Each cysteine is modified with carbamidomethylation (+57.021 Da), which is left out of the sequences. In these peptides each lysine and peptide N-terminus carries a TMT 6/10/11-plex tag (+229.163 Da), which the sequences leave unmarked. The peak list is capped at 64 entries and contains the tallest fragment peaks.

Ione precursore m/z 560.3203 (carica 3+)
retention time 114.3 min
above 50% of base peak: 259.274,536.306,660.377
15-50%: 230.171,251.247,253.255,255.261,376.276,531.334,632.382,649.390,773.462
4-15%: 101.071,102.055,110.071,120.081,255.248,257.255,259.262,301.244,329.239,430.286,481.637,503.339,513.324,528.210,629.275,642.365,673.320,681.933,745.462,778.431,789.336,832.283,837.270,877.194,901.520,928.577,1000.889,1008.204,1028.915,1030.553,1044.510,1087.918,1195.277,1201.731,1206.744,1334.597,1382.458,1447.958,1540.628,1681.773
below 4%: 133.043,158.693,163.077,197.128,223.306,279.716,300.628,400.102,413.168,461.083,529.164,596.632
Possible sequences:
1. VTTELQEICK (99%)
Chemical formula: C67[13C]8H129N15[15N]2O23S
Theoretical neutral mass: 1677.9377 Da
Matched intensity: 53%
Cleavages seen: 9 of 9
Protein: 14-3-3 protein epsilon (MGAL_10B065428, A0A8B6HI14)
Protein's organism: Mytilus galloprovincialis
Measured neutral mass: 1677.939 Da
Order not fixed by the main ion series: none
Labelled peaks: 660.377: b4, 536.306: y2, 773.462: b5, 376.276: y1, 230.171: cleaved tag, 632.382: a4, 649.390: y3, 531.334: b3, 102.055: immonium E, 329.239: b1, 901.520: b6, 101.071: immonium Q, 430.286: b2, 513.324: b3-H2O, 642.365: b4-H2O, 778.431: y4, 745.462: a5, 301.244: a1, 1030.553: b7, 503.339: a3, 133.043: immonium C(cam)

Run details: Organism of origin: Mytilus galloprovincialis. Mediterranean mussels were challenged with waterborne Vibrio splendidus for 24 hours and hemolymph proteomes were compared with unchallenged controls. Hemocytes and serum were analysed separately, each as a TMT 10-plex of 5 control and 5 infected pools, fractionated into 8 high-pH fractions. Experimental condition: run type: fraction series; material: hemocytes; tmt mix: 5 control and 5 Vibrio splendidus infected pools; fraction: high pH fraction 4. Protease: trypsin. These spectra were measured on LTQ Orbitrap Elite.